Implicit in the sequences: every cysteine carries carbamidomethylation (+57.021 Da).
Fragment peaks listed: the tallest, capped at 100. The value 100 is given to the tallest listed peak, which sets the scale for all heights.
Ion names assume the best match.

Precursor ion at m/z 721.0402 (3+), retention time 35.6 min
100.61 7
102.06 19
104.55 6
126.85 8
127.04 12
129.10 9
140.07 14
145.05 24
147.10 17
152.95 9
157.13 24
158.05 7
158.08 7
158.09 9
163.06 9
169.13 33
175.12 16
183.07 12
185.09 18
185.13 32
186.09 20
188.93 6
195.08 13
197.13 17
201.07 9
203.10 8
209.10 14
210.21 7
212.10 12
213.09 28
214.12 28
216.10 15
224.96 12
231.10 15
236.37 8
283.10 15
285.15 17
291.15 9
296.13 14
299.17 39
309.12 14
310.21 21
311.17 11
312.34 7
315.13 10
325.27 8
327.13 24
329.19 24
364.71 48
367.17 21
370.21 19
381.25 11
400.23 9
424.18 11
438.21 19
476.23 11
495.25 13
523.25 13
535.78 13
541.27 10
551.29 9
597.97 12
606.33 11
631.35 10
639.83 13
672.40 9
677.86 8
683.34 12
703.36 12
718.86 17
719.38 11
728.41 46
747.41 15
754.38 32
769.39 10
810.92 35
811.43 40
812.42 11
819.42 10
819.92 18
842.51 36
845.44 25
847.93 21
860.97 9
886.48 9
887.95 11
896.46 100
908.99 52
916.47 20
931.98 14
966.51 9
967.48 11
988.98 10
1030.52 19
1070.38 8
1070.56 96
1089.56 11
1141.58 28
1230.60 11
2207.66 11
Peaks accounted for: y1+ at 175.12, y3+ at 329.19, y6+ at 631.35, y7+ at 728.41, y7++ at 364.71, y8++ at 400.23, y9+ at 886.48, y11+ at 1070.56, y11++ at 535.78, y12+ at 1141.58, y13++ at 639.83, y14++ at 683.34, y15++ at 718.86, y16++ at 754.38, y17++ at 810.92, y19++ at 908.99, y19+++ at 606.33, b2+ at 231.10, y1-NH3+ at 158.09, b2-H2O+ at 213.09, b3-H2O+ at 327.13, b4-H2O+ at 424.18, b5-H2O+ at 523.25, a1+ at 102.06, a2+ at 203.10, int. ASH at 296.13, int. PVL at 310.21, int. NPV at 311.17, int. AASH at 367.17, int. SKPG at 370.21, int. PVLA at 381.25
Call: ETNPVLAASHAPSSAPSSKPGR, probability 0.99
Mods: none
Monoisotopic mass: 2160.0923 Da
Mass error: +3.0 ppm
Share of listed intensity explained: 39%
Bond coverage: 15 of 21
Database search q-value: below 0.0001

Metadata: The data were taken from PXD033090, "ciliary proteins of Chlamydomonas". Species sampled: Chlamydomonas reinhardtii. Experimental condition: strain: 21gr (CC-1690, mt+); genotype: wild type; material: cilia. Digestion enzyme: trypsin. The mass spectrometer used was Q Exactive HF, with HCD as the fragmentation method.